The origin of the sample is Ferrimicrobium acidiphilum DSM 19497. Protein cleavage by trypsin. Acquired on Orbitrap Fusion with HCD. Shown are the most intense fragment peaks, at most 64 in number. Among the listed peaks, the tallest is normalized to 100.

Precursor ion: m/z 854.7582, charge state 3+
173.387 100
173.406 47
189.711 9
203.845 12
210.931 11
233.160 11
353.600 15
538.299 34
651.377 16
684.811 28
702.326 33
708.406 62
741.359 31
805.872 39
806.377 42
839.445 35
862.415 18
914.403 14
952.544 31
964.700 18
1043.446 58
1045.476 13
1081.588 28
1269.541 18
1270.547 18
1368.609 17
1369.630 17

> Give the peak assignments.
y4 538.30
y5 +L 651.38
y6 +G 708.41
y7 +M 839.45
b6 702.33
b8 +PD 914.40
b9 +E 1043.45
b11 +PE 1269.54
b12 +V 1368.61
b12++ 684.81
b13++ +L 741.36
b14++ +E 805.87
b15++ +L 862.42
b14++ 13C 806.38
b11 13C 1270.55

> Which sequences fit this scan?
1. RIDAMDPDEPEVLELMGLSLYR [99%]

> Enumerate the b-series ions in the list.
b6, b8, b9, b11, b12, b13, b14 and b15.

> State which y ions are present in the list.
y4, y5, y6 and y7.